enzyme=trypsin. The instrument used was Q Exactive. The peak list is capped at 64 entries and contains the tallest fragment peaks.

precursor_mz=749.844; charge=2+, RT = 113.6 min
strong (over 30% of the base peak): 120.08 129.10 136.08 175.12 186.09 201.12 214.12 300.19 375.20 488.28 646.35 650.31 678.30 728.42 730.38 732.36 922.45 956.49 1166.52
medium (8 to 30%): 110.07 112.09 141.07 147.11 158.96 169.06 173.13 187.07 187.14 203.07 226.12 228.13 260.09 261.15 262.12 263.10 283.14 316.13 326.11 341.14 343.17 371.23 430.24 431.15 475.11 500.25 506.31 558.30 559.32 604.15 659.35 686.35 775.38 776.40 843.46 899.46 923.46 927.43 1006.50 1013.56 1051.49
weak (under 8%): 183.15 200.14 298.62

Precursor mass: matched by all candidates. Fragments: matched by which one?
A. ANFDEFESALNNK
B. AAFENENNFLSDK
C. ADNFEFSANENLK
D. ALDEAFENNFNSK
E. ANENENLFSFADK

Answer: A

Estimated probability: 99%
Fragment ions: 147.11 y1 +K, 261.15 y2 +N, 375.20 y3 +N, 488.28 y4 +L, 559.32 y5 +A, 646.35 y6 +S, 775.38 y7 +E, 922.45 y8 +F, 1051.49 y9 +E, 1166.52 y10 +D, 186.09 b2 +AN, 129.10 y1-H2O, 169.06 b2-NH3, 316.13 b3-NH3, 431.15 b4-NH3, 120.08 imm(F)